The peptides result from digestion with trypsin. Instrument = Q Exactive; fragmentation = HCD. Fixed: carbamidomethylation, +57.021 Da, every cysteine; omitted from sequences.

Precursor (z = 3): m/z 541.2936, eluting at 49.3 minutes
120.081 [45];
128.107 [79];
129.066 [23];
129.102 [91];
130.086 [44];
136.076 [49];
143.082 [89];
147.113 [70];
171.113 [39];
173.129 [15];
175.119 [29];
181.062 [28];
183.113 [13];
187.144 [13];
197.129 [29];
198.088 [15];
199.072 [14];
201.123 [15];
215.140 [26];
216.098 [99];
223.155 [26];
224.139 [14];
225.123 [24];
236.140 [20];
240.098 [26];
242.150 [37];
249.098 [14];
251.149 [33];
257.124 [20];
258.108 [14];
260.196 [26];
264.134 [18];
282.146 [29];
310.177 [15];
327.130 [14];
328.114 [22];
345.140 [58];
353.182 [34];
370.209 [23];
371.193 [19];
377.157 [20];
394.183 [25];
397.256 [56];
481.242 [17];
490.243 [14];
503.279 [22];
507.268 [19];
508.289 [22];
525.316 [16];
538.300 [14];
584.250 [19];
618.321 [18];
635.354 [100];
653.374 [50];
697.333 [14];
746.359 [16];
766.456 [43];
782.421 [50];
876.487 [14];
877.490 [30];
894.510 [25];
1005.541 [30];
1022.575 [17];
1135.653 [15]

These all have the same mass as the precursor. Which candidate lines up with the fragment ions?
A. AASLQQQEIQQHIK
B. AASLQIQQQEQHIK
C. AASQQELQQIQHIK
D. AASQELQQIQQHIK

(D)

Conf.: 99%
Ions assigned:
mz,ion
129.102,y1-H2O
130.086,y1-NH3
143.082,b2
147.113,y1
260.196,y2
327.130,internal SQE-H2O
345.140,internal SQE
353.182,internal QEL-H2O
370.209,internal LQQ
371.193,internal QEL
394.183,internal QQH
397.256,y3
503.279,y8-NH3++
507.268,internal IQQH
508.289,y4-NH3
525.316,y4
653.374,y5
766.456,y6
877.490,y7-NH3
894.510,y7
1005.541,y8-NH3
1022.575,y8
1135.653,y9